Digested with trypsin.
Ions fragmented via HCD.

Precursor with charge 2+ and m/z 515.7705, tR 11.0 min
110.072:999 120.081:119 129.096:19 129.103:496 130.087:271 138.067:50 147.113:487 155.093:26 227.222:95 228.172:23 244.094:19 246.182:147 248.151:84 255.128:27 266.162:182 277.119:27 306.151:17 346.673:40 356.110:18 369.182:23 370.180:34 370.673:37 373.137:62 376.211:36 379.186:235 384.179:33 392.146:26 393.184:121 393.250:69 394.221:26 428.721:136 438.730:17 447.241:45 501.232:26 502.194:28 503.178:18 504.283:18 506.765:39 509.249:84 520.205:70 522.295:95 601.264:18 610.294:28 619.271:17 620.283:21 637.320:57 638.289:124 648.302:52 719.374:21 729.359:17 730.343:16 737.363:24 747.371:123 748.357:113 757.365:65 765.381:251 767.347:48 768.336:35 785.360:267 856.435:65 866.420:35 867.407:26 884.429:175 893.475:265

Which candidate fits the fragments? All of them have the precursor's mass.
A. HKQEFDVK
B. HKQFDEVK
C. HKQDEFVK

Option C: HKQDEFVK. Matching b and y ions: 11 for A, 11 for B and 16 for C.

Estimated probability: 99%
Labelled peaks: {"immonium H": 110.07, "immonium F": 120.08, "y1-H2O": 129.10, "y1-NH3": 130.09, "y1": 147.11, "y2-H2O": 228.17, "int QD": 244.09, "y2": 246.18, "b2-H2O": 248.15, "b4 2+": 255.13, "b2": 266.16, "int EF": 277.12, "int QDE": 373.14, "b3-H2O": 376.21, "b6-H2O 2+": 384.18, "int DEF": 392.15, "b6 2+": 393.18, "y3": 393.25, "b3": 394.22, "y7-NH3 2+": 438.73, "y7 2+": 447.24, "int KQDE": 501.23, "y4-H2O": 504.28, "precursor-H2O 2+": 506.77, "b4": 509.25, "int QDEF": 520.21, "y4": 522.30, "a5": 610.29, "b5-H2O": 620.28, "y5": 637.32, "b5": 638.29, "y6-H2O": 747.37, "y6-NH3": 748.36, "a6": 757.37, "y6": 765.38, "b6-H2O": 767.35, "b6-NH3": 768.34, "b6": 785.36, "a7": 856.44, "b7-H2O": 866.42, "b7-NH3": 867.41, "b7": 884.43, "y7": 893.48}